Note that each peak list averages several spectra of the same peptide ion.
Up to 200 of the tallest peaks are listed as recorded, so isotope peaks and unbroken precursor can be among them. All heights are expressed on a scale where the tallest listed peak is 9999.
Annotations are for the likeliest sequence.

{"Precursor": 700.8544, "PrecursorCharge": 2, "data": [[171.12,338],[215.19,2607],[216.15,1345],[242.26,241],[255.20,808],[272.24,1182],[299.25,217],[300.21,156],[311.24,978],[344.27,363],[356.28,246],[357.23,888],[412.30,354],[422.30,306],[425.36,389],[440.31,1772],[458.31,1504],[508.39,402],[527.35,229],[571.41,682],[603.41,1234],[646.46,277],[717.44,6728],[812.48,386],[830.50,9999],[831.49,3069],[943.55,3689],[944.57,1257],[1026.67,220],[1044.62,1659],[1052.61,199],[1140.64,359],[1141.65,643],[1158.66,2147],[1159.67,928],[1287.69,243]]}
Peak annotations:
mz,ion
272.24,y_2+ +PR
717.44,y_7+
830.50,y_8+ +L
943.55,y_9+ +L
1044.62,y_10+ +T
1158.66,y_11+ +N
1287.69,y_12+ +E
357.23,b_3+ +LEN
571.41,b_5+ +TL
255.20,y_2-NH3+
527.35,y_5-H2O+
812.48,y_8-H2O+
1026.67,y_10-H2O+
1140.64,y_11-H2O+
1141.65,y_11-NH3+
215.19,a_2+
440.31,b_4-H2O+ or y_4-H2O+
458.31,b_4+ or y_4+
831.49,y_8+ isotope
944.57,y_9+ isotope
1159.67,y_11+ isotope
Putative peptide: LENTLLDGSDAPR (confidence 99%)
PTMs: none
Chemical formula: C58H97N17O23
Theoretical neutral mass: 1399.6943 Da
Intensity explained: 85%
Order not fixed by the main ion series: D7-A11, P12-R13

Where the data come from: The sample analysed here came from Zea mays. Fragmentation | HCD. Fragment masses are of low resolution, good to about 0.5 m/z.